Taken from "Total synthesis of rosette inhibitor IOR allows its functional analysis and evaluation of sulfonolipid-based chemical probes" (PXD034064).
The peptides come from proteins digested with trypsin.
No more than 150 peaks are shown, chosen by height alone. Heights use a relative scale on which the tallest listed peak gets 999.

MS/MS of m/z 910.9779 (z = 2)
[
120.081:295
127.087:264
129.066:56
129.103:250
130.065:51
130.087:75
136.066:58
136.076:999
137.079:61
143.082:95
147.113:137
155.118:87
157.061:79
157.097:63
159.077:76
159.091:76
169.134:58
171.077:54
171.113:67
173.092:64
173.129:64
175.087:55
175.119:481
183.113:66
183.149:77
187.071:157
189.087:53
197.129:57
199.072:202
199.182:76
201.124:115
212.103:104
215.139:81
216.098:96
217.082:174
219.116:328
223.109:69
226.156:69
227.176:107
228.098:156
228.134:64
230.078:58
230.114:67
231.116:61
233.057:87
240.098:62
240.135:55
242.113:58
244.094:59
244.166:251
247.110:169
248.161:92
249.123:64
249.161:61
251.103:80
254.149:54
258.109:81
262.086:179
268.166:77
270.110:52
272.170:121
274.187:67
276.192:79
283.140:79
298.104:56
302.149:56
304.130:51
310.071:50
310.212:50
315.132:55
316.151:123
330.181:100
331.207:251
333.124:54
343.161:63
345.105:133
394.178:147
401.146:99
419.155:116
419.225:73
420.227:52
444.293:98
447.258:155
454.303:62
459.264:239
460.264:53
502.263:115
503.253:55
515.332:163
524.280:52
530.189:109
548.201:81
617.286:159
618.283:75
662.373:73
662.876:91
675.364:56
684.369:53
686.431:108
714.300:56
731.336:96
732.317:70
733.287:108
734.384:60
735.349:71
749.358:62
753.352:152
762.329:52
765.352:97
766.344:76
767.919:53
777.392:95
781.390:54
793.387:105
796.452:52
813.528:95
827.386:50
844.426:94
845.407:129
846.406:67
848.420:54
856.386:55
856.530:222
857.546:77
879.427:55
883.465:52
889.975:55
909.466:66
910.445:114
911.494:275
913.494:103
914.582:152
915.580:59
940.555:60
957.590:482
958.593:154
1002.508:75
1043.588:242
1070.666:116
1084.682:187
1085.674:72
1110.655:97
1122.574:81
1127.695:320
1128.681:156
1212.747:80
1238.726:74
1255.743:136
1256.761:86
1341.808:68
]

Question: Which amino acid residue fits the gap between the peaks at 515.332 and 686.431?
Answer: Subtraction gives 171.099, which matches the residue mass of lysine (K) with carbamylation (171.101).

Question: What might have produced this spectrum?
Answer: EGYSEQGITGLK[+43.0058]ALGVR, probability 90%

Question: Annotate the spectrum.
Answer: 136.076 (Y immonium), 137.079 (Y immonium M+1), 159.077 (a2), 175.119 (y1), 187.071 (b2), 274.187 (y2), 315.132 (EQG internal), 331.207 (y3), 419.155 (b4-18), 444.293 (y4), 515.332 (y5), 548.201 (b5-18), 686.431 (y6), 733.287 (b7-18), 856.530 (y8), 940.555 (y9-17), 957.590 (y9), 958.593 (y9 M+1), 1070.666 (y10), 1110.655 (y11-17), 1127.695 (y11), 1238.726 (y12-17), 1255.743 (y12)

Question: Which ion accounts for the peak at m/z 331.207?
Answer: Peak m/z 331.207 -> y3: the last 3 residues (GVR), charge 1+.

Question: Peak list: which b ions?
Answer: b2.

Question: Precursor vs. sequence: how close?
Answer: Error in ppm: -0.9 (calculated m/z 910.9787).